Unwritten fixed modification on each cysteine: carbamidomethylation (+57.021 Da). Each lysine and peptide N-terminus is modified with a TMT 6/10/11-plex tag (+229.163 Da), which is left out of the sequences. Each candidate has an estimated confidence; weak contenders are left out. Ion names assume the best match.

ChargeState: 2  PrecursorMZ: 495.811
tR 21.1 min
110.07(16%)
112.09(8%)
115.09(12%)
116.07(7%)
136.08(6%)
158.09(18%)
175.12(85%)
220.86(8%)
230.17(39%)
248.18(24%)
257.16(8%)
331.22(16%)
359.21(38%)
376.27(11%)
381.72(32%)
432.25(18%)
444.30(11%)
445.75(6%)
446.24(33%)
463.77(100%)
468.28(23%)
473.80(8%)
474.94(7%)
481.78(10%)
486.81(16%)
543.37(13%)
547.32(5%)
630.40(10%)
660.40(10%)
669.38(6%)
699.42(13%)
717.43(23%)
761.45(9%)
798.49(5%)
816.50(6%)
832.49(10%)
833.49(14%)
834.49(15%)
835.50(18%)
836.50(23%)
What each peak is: 112.09 is Imm-R-NH3 | 158.09 is y1-NH3 | 175.12 is y1 | 230.17 is cleaved tag | 257.16 is y2-NH3 | 331.22 is b1 | 444.30 is b2 | 486.81 is prec-H2O²⁺ | 543.37 is b3 | 547.32 is y5 | 630.40 is b4 | 660.40 is y6 | 699.42 is b5-H2O | 717.43 is b5 | 798.49 is b6-H2O | 816.50 is b6
First choice: TLVSSVR
P(correct): 99%
Modified residues: only the fixed ones | Protein match: 2-amino-3,7-dideoxy-D-threo-hept-6-ulosonate synthase (DQK91_05050, A0A6P1ZKA1) | Organism: Oceanidesulfovibrio marinus | Precursor neutral mass: 989.607 Da | Order taken from the database: none

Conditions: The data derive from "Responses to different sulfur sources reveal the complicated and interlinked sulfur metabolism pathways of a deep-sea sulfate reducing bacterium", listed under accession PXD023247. The sample was obtained from Oceanidesulfovibrio marinus. Recorded for this sample: run type: fraction series; strain: CS1; material: cells. The enzyme used for digestion was trypsin. Which instrument and fragmentation? Q Exactive Plus and HCD.